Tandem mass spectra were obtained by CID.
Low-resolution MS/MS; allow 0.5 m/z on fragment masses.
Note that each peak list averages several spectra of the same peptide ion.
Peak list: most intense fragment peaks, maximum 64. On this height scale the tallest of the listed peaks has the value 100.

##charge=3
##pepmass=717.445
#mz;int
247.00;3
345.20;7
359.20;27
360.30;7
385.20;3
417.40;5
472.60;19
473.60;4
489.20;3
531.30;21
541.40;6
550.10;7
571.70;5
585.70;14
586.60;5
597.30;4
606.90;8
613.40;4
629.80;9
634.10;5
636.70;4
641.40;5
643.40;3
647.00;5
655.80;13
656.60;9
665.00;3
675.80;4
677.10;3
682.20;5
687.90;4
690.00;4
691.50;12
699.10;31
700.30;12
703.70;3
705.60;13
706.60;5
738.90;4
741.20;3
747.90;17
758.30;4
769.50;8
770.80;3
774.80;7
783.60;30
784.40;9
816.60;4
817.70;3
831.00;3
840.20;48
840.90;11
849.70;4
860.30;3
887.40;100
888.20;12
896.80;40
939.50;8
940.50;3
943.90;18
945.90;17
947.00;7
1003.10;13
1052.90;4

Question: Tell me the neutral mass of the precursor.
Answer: 2149.313 Da, where the mass equals 3 times (m/z − 1.00728).

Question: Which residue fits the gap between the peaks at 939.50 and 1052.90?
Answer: The difference is 113.40, which corresponds to leucine or isoleucine (L/I), residue mass 113.08.

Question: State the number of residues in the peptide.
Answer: Its length is 21 residues.

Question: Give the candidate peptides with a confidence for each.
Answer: YTIPEPVAGGLLVALALLVLK
Confidence: high, 99%
Runners-up: -

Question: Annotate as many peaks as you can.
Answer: 359.20 = y3, 472.60 = y4, 473.60 = y4+i, 585.70 = y5, 586.60 = y5+i, 655.80 = b13²⁺, 691.50 = b14²⁺, 747.90 = b15²⁺, 769.50 = y7, 783.60 = b16²⁺, 840.20 = b17²⁺, 887.40 = y18²⁺, 896.80 = b18²⁺, 939.50 = y9, 940.50 = y9+i, 943.90 = y19²⁺, 1003.10 = b20²⁺, 1052.90 = y10

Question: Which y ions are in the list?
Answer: y3, y4, y5, y7, y9, y10, y18 and y19.